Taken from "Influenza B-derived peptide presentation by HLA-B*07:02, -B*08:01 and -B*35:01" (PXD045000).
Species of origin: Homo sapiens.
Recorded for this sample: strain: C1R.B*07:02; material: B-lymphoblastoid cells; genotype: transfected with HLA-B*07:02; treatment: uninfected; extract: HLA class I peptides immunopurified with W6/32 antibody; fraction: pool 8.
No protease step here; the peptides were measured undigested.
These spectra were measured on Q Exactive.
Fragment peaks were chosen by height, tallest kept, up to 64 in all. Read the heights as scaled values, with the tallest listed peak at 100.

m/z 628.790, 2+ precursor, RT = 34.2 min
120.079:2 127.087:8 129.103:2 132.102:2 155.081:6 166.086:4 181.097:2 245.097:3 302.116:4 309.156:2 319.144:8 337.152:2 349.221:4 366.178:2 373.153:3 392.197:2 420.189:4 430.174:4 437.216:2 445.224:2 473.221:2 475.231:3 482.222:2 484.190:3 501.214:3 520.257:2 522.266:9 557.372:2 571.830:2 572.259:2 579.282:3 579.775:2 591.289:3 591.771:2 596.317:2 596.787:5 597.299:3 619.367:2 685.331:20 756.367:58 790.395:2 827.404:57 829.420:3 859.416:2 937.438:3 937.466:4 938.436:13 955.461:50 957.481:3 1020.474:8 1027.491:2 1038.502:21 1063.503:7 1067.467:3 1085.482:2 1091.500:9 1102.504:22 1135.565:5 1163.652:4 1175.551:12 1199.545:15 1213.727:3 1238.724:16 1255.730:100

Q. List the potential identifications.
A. GPM[Oxidation]QAAYREAF [99%]

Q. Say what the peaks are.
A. 166.086 (y1), 522.266 (y4), 685.331 (y5), 756.367 (y6), 827.404 (y7), 955.461 (y8), 1102.504 (y9), 1199.545 (y10), 155.081 (b2), 302.116 (b3), 430.174 (b4), 501.214 (b5), 1091.500 (b10), 938.436 (y8-NH3), 1038.502 (y9-CH4SO), 1085.482 (y9-NH3), 591.771 (y10-NH3(2+)), 366.178 (b4-CH4SO), 437.216 (b5-CH4SO), 484.190 (b5-NH3), 1027.491 (b10-CH4SO), 127.087 (a2), 473.221 (a5), 1063.503 (a10), 596.787 (p-CH4SO(2+)), 245.097 (internal PM[Oxidation]), 373.153 (internal PM[Oxidation]Q), 120.079 (imm F)

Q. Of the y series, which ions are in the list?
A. y1, y4, y5, y6, y7, y8, y9 and y10.